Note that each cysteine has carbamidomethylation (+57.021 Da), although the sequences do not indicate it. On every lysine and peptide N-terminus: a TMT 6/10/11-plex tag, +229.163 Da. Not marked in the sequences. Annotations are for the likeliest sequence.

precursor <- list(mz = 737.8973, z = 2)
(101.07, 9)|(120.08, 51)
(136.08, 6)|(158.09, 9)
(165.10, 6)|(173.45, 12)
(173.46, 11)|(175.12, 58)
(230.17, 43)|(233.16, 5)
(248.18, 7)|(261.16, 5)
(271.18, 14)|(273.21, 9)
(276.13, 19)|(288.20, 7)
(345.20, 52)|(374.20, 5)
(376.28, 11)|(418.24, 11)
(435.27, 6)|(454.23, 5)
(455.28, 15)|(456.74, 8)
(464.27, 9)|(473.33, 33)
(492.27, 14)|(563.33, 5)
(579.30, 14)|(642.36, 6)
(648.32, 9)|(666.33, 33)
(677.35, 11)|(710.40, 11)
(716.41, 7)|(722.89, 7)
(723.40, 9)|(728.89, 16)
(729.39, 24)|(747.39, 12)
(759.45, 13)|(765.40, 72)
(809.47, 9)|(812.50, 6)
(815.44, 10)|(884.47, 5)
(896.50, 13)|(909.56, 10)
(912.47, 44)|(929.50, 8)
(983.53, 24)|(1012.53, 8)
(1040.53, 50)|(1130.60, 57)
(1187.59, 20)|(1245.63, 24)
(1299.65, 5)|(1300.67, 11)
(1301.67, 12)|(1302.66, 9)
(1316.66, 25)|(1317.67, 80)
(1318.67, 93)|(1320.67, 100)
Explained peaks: 175.12 [y1], 288.20 [y2], 435.27 [y3], 563.33 [y4], 710.40 [y5], 809.47 [y6], 896.50 [y7], 983.53 [y8], 1130.60 [y9], 345.20 [b1], 492.27 [b2], 579.30 [b3], 666.33 [b4], 765.40 [b5], 912.47 [b6], 1040.53 [b7], 1187.59 [b8], 1300.67 [b9], 158.09 [y1-NH3], 271.18 [y2-NH3], 418.24 [y3-NH3], 648.32 [b4-H2O], 747.39 [b5-H2O], 464.27 [a2], 884.47 [a6], 1012.53 [a7], 728.89 [precursor-H2O(2+)], 233.16 [int(FL-CO)], 261.16 [int(FL)], 276.13 [int(FQ)], 101.07 [imm. Q], 120.08 [imm. F], 230.17 [tag ion], 729.39 [precursor-H2O(2+) isotope], 1301.67 [b9 isotope]
Sequence: DFSSVFQFLR, very strong
Modifications: only the fixed ones | Elemental formula: C67[13C]4H104N15[15N]O18 | Calculated monoisotopic mass: 1473.7819 Da | Matched intensity: 58% | Cleavages seen: 9 of 9 | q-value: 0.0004 | Organism: Homo sapiens | Measured neutral mass: 1473.780 Da

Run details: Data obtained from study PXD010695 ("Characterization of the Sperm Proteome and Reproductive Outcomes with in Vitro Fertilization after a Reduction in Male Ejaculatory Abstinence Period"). The sample was taken from Homo sapiens. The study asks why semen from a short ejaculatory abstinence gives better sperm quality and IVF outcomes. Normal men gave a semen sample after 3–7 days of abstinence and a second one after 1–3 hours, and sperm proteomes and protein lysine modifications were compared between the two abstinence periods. Recorded for this sample: material: sperm from semen; clinical group: normal. Proteolytic enzyme: trypsin. Instrument and fragmentation method: Orbitrap Fusion, HCD.